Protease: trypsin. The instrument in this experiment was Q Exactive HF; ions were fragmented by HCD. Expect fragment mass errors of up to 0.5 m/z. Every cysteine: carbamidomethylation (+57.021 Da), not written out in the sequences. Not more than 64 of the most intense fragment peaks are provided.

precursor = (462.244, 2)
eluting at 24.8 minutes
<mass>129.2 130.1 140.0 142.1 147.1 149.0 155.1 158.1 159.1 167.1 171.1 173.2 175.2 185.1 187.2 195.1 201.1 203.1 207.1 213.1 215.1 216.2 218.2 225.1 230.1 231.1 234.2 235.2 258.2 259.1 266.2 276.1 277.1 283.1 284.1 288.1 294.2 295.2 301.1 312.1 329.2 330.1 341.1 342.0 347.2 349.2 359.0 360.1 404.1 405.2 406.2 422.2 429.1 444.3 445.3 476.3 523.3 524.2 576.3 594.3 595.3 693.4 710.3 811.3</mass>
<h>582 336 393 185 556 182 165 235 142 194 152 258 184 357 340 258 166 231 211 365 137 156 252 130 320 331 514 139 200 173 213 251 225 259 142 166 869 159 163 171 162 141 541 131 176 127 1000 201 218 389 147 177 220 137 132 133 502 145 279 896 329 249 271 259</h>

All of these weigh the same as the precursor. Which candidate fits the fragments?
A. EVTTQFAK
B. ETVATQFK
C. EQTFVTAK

B

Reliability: secure, 99%
Identified fragments:
129.2 → y1-H2O+
147.1 → y1+
203.1 → a2+
213.1 → b2-H2O+
231.1 → b2+
276.1 → y2-H2O+
294.2 → y2+
312.1 → b3-H2O+
330.1 → b3+
347.2 → y6++
422.2 → y3+
523.3 → y4+
524.2 → y4+ iso1
576.3 → y5-H2O+
594.3 → y5+
595.3 → y5+ iso1
693.4 → y6+